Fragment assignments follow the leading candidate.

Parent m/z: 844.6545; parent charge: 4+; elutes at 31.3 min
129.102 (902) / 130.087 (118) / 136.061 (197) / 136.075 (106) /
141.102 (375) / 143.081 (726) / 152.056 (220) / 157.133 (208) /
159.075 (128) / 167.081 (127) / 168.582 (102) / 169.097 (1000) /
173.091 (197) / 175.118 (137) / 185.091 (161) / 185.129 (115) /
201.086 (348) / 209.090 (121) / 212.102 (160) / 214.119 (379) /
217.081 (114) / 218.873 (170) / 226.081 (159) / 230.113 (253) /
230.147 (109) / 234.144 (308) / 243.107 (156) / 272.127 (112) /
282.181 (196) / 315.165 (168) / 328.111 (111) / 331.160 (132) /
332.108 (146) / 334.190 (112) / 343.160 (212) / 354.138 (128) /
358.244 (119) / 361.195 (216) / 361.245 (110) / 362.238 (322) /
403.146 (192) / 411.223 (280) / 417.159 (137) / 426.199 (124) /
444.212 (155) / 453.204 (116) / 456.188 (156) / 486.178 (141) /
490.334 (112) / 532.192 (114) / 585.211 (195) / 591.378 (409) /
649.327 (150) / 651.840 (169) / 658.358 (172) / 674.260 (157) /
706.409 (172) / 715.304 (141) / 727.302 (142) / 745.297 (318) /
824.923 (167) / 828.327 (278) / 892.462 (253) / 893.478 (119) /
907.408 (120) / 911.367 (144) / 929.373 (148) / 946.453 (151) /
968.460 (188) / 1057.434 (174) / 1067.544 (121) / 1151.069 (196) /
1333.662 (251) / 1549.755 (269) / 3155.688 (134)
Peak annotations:
129.102,y1-H2O
130.087,y1-NH3
143.081,b2
214.119,b3
234.144,y2
243.107,internal-NGA
282.181,internal-PAI
315.165,a4
331.160,internal-TTQ
332.108,internal-TDD
343.160,b4
358.244,internal-TKK
362.238,y3
403.146,internal-TDDA
411.223,internal-PAIE
417.159,internal-AETD
426.199,b5-H2O
444.212,b5
490.334,y4
591.378,y5
674.260,b7
706.409,y6
727.302,b8-H2O
745.297,b8
824.923,y15(2+)
828.327,b9-H2O
892.462,y8
929.373,b10-H2O
1057.434,b11-H2O
1151.069,y22(2+)
1549.755,y14
Peptide matches:
1. AAAETDDATTQPAIENGAVTDSPEKGEDTKKSK (confidence 90%)
Molecular formula: C138H227N39O59; Monoisotopic mass: 3374.5961 Da; Explained intensity: 49%; Bond coverage: 15 of 32; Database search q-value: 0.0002; Source protein: ATP-dependent RNA helicase (CNMCM8927_006437, A0AAN6BPT0); Protein positions: 25-57; Measured neutral mass: 3374.589 Da; Residues whose order the peaks leave open: T9-Q11, P12-A18, T20-K25, G26-E27, S32-K33

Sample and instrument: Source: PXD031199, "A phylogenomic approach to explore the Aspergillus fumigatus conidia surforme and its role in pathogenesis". The sample: material: conidial surface peptides (trypsin shaving); medium: potato dextrose agar. Digestion of the proteins employed trypsin. The instrument used was Q Exactive HF.